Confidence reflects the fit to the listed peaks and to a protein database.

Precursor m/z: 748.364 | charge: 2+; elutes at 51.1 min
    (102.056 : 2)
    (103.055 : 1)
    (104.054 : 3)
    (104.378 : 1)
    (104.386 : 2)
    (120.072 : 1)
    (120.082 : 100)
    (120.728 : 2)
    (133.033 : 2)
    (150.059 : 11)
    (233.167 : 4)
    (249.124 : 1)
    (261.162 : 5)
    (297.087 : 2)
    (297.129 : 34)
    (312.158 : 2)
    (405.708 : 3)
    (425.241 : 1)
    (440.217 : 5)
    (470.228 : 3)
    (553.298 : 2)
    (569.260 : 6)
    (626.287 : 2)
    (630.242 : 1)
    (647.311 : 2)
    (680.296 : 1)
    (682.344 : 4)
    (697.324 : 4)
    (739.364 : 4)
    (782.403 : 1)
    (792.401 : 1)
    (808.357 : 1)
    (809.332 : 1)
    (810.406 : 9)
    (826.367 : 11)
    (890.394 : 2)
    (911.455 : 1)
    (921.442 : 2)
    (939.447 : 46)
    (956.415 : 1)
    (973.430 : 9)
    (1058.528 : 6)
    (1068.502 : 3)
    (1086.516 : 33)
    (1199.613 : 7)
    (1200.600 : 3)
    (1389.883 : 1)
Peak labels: y1 +M (150.059) | y2 +F (297.129) | b4 (425.241) | b5 +Q (553.298) | b6 +E (682.344) | b7 +G (739.364) | b8 +A (810.406) | b9 +E (939.447) | b10 +F (1086.516) | b11 +L (1199.613) | b8-H2O (792.401) | b9-H2O (921.442) | b10-H2O (1068.502) | a9 (911.455) | a10 (1058.528) | internal FL-CO (233.167) | internal FL (261.162) | internal PVD (312.158) | internal PVDQ (440.217) | internal PVDQE (569.260) | Imm-E (102.056) | Imm-M (104.054) | Imm-F (120.082)
Rank 1: IPVDQEGAEFLFM
Posterior probability: 99%
Modified residues: none
Share of listed intensity explained: 83%
Bonds covered: 9 of 12
Cleavage: one end was not made by the enzyme
Residues whose order the peaks leave open: I1-D4

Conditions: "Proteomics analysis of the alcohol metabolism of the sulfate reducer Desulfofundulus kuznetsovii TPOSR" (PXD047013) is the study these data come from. The sample was sourced from Desulfofundulus sp. TPOSR. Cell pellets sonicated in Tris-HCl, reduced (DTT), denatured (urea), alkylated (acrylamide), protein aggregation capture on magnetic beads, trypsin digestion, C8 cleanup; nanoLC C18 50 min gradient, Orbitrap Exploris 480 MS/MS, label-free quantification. Digestion: trypsin. These are HCD spectra acquired on Orbitrap Exploris 480.